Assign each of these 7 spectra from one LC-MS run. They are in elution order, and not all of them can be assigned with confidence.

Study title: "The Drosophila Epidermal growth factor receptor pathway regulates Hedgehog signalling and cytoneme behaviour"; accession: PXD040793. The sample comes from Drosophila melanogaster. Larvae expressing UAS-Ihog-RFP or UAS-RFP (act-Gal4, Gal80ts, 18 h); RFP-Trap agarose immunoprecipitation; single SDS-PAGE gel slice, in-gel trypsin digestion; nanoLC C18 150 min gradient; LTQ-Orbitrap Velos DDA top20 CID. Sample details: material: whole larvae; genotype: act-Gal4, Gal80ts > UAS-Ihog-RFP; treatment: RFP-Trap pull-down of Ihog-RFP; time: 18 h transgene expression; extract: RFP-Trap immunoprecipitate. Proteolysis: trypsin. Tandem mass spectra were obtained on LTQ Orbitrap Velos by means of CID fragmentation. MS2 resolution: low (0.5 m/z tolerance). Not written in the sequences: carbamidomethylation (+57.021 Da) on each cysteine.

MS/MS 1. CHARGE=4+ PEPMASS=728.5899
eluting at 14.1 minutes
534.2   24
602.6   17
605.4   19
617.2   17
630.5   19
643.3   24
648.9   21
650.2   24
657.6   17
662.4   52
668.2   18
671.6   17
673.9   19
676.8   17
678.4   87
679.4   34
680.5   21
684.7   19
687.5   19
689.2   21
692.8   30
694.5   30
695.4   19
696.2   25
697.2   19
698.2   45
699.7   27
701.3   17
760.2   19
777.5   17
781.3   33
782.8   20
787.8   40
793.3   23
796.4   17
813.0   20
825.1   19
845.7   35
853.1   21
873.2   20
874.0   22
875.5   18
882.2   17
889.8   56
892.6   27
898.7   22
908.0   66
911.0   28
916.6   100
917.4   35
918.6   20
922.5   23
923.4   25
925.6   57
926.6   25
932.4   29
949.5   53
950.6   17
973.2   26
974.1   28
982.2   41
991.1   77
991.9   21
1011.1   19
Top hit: not identified

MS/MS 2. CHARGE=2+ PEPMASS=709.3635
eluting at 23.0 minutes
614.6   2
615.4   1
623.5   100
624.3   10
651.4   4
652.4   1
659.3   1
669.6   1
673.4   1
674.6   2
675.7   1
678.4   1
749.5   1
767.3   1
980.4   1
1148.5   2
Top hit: ATPPASNGAPNPAPR
Assignment confidence: very likely
Modified residues: none; Taxon: Drosophila melanogaster
Peak annotations: 623.5 [y13++], 651.4 [y6+], 652.4 [y6+ 13C]

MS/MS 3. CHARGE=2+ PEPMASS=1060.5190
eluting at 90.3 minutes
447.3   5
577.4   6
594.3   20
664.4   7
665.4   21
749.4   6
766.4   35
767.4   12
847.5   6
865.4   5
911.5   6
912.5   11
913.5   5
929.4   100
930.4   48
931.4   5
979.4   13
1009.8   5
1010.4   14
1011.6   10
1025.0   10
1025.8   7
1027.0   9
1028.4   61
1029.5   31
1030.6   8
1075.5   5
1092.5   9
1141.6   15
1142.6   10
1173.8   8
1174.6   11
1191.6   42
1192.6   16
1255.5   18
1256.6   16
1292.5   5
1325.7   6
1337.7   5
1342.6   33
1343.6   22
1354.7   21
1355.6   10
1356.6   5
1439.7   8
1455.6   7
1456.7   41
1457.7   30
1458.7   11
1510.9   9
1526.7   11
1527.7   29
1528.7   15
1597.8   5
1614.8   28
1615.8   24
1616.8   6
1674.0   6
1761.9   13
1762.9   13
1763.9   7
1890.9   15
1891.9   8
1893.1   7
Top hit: TKEFSANSNLVYTAFNGEK
Assignment confidence: near certain
Modified residues: none; Taxon: Drosophila melanogaster
Peak annotations: 447.3 [y4+], 577.4 [y5-NH3+], 594.3 [y5+], 664.4 [b6+], 665.4 [y6+], 749.4 [y7-NH3+], 766.4 [y7+], 767.4 [y7+ 13C], 847.5 [b8-H2O+], 865.4 [b8+], 911.5 [y8-H2O+], 929.4 [y8+], 930.4 [y8+ 13C], 979.4 [b9+], 1010.4 [y9-H2O+ or y18++], 1028.4 [y9+], 1029.5 [y9+ 13C], 1075.5 [b10-NH3+], 1092.5 [b10+], 1141.6 [y10+], 1142.6 [y10+ 13C], 1174.6 [b11-NH3+], 1191.6 [b11+], 1192.6 [b11+ 13C], 1255.5 [y11+], 1256.6 [y11+ 13C], 1325.7 [y12-NH3+], 1337.7 [b12-NH3+], 1342.6 [y12+], 1343.6 [y12+ 13C], 1354.7 [b12+], 1355.6 [b12+ 13C], 1439.7 [y13-NH3+], 1455.6 [b13+], 1456.7 [y13+], 1457.7 [y13+ 13C], 1526.7 [b14+], 1527.7 [y14+], 1528.7 [y14+ 13C], 1597.8 [y15-NH3+], 1614.8 [y15+], 1615.8 [y15+ 13C], 1674.0 [b15+], 1761.9 [y16+], 1762.9 [y16+ 13C], 1890.9 [y17+], 1891.9 [y17+ 13C]

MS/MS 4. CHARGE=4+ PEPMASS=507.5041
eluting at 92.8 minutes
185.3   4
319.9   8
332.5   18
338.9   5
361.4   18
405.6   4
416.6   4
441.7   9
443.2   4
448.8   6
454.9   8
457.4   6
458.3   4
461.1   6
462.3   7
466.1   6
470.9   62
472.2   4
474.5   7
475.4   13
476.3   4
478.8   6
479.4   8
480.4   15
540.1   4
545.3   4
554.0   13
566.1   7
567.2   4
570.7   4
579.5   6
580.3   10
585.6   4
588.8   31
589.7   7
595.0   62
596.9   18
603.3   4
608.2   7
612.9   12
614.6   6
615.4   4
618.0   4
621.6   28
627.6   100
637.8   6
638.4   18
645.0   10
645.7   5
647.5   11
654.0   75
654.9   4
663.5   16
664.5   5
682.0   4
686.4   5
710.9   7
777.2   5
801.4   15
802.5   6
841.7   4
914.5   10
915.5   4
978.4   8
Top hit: unassigned

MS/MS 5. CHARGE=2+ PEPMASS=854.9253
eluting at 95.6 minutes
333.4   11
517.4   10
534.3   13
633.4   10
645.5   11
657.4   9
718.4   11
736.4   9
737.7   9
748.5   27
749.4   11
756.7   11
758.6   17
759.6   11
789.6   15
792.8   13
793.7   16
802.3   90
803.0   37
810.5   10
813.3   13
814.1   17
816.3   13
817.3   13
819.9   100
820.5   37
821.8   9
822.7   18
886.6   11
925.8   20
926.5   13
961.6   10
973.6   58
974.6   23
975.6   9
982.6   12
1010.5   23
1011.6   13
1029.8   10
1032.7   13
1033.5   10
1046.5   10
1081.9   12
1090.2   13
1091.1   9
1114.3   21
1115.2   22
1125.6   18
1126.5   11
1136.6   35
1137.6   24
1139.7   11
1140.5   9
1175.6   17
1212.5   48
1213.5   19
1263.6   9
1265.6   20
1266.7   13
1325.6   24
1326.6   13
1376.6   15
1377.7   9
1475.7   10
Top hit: GNVILSDYVDVSDGQK
Assignment confidence: very likely
Modified residues: none; Taxon: Drosophila melanogaster
Peak annotations: 534.3 [y5+], 633.4 [y6+], 748.5 [y7+], 749.4 [y7+ 13C], 961.6 [b9+], 1010.5 [y9+], 1011.6 [y9+ 13C], 1125.6 [y10+], 1126.5 [y10+ 13C], 1175.6 [b11+], 1212.5 [y11+], 1213.5 [y11+ 13C], 1325.6 [y12+], 1326.6 [y12+ 13C]

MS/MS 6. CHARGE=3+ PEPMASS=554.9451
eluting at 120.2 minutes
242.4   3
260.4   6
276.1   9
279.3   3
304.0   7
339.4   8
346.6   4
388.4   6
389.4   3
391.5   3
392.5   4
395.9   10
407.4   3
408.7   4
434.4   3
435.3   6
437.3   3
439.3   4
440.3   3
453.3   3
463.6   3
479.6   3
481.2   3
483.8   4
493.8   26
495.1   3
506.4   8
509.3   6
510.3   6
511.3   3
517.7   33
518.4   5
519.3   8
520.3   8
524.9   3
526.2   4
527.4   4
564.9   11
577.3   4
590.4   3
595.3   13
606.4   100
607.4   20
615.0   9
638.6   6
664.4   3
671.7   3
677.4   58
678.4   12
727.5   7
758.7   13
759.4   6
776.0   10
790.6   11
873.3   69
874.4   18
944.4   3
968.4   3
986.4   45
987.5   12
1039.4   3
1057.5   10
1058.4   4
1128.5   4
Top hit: YSALCYDLAAFQLK
Assignment confidence: near certain
Modified residues: only the fixed ones; Taxon: Drosophila melanogaster
Peak annotations: 339.4 [y6++], 388.4 [y3+], 395.9 [y7++], 435.3 [b4+], 437.3 [b7++], 453.3 [y8++], 493.8 [b8++], 518.4 [y4-NH3+], 564.9 [b10++], 577.3 [b5-H2O+], 595.3 [b5+], 606.4 [y5+], 607.4 [y5+ 13C], 615.0 [y10++], 677.4 [y6+], 678.4 [y6+ 13C], 758.7 [b13++], 790.6 [y7+], 873.3 [b7+], 874.4 [b7+ 13C], 986.4 [b8+], 987.5 [b8+ 13C], 1039.4 [b9-H2O+], 1057.5 [b9+], 1058.4 [b9+ 13C], 1128.5 [b10+]

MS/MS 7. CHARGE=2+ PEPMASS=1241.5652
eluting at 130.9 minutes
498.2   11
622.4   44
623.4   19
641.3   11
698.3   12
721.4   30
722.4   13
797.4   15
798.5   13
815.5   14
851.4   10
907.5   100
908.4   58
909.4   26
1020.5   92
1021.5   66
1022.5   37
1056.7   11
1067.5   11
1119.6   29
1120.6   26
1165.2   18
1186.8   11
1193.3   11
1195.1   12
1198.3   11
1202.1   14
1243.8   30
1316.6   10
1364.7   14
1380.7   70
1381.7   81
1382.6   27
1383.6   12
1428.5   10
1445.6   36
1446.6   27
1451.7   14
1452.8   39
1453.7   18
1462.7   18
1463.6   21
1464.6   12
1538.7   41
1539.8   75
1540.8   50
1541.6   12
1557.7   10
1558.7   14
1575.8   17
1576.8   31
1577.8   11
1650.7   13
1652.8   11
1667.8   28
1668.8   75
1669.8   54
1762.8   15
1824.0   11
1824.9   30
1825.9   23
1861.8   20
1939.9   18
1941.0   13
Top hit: EGLEDDGVESAFNVLGEVSECVK
Assignment confidence: very likely
Modified residues: only the fixed ones; Taxon: Drosophila melanogaster
Peak annotations: 622.4 [y5+], 623.4 [y5+ 13C], 641.3 [b6-H2O+], 698.3 [b7-H2O+], 721.4 [y6+], 722.4 [y6+ 13C], 797.4 [b8-H2O+], 815.5 [b8+], 907.5 [y8+], 908.4 [y8+ 13C], 1020.5 [y9+], 1021.5 [y9+ 13C], 1119.6 [y10+], 1120.6 [y10+ 13C], 1380.7 [y12+], 1445.6 [b14-NH3+], 1446.6 [b14-NH3+ 13C], 1451.7 [y13+], 1462.7 [b14+], 1463.6 [b14+ 13C], 1538.7 [y14+], 1557.7 [b15-H2O+], 1558.7 [b15-NH3+], 1575.8 [b15+], 1650.7 [y15-NH3+], 1667.8 [y15+], 1824.0 [y17+]